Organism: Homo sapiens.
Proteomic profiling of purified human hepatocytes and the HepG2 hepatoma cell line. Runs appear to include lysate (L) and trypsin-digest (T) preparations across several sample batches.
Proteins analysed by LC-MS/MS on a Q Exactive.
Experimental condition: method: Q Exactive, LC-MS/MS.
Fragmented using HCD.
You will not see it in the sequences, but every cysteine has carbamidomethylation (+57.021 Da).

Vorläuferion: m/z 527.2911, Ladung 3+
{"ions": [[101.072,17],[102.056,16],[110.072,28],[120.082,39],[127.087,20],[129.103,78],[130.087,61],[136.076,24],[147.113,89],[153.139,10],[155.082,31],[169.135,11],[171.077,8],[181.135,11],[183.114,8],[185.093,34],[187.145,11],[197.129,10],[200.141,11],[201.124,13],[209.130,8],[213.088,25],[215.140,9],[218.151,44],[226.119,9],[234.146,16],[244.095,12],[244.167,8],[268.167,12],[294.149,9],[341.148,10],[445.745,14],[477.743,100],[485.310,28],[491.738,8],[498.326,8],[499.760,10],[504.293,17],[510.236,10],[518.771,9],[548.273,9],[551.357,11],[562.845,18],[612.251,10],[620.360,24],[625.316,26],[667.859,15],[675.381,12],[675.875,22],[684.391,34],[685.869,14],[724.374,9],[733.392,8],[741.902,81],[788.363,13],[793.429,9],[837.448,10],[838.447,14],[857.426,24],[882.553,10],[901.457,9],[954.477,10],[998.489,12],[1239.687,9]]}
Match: PDQDEIQRLPGLAK, probability 99%
PTMs: none
Formula: C68H114N20O23
Matched intensity: 58%
Peak assignments: y1 = 147.113, y2 = 218.151, y5 = 485.310, y8 = 882.553, y9++ = 498.326, y10++ = 562.845, y11++ = 620.360, y12++ = 684.391, y13++ = 741.902, b2 = 213.088, b3 = 341.148, b8++ = 491.738, b9++ = 548.273, b11++ = 625.316, y1-H2O = 129.103, y1-NH3 = 130.087, y2-H2O = 200.141, y2-NH3 = 201.124, y12-H2O++ = 675.381, y12-NH3++ = 675.875, y13-NH3++ = 733.392, a2 = 185.093, internal PG-CO = 127.087, internal PG = 155.082, internal DQ = 244.095, internal LPG = 268.167, imm(Q) = 101.072, imm(E) = 102.056